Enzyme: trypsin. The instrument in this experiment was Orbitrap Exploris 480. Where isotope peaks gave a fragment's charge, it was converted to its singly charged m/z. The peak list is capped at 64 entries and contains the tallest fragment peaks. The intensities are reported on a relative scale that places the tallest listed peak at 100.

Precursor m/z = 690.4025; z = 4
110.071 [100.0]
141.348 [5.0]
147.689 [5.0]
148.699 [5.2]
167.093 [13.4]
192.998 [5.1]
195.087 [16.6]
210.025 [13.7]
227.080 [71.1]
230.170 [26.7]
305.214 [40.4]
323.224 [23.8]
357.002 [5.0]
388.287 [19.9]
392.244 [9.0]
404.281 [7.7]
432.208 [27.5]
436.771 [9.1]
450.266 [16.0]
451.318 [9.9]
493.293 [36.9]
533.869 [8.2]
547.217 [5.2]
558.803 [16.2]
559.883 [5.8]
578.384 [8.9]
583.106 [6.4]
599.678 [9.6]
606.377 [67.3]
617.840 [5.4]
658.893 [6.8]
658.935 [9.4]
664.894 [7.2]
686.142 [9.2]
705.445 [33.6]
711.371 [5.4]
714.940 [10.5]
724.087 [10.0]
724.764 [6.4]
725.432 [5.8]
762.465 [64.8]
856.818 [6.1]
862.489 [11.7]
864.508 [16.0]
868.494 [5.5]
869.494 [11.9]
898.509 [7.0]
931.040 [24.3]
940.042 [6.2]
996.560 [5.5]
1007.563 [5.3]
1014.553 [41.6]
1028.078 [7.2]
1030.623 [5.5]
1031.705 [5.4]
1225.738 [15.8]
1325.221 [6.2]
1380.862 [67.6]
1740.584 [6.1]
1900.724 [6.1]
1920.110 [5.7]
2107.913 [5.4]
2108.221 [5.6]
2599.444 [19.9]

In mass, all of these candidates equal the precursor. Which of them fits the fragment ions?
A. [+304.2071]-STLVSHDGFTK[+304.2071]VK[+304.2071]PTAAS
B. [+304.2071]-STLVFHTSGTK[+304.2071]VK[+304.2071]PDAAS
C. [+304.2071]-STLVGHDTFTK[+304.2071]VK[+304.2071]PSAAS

Candidate C, [+304.2071]-STLVGHDTFTK[+304.2071]VK[+304.2071]PSAAS. b and y ions with a match: 4 for A, 5 for B and 10 for C.

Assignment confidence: 99%
Assignments:
y5: 432.208
y6: 864.508
b1: 392.244
b2: 493.293
b3: 606.377
b4: 705.445
b5: 762.465
b6 2+: 450.266
b7: 1014.553
b11 2+: 898.509
a3: 578.384
prec-NH3 4+: 686.142
int. GH-CO: 167.093
int. GH: 195.087
imm H: 110.071
whole tag: 305.214